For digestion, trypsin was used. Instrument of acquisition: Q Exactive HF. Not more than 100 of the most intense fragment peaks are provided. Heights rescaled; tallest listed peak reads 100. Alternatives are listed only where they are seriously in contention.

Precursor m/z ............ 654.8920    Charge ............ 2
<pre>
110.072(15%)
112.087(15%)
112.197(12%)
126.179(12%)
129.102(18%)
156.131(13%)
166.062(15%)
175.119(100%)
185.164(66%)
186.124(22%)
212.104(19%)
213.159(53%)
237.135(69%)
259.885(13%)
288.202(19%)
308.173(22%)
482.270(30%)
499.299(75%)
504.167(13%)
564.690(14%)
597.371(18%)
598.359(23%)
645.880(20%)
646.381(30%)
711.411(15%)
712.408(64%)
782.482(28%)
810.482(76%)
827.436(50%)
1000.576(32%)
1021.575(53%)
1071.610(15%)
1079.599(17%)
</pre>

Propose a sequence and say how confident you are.
IVLRDNVPNLR, confident

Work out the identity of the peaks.
imm R-NH3 = 112.087, y1 = 175.119, a2 = 185.164, internal PN = 212.104, b2 = 213.159, y2 = 288.202, y4-NH3 = 482.270, y4 = 499.299, b5 = 597.371, prec-H2O²⁺ = 645.880, prec-NH3²⁺ = 646.381, b6 = 711.411, y6 = 712.408, a7 = 782.482, b7 = 810.482, y7 = 827.436, b9 = 1021.575, y9-NH3 = 1079.599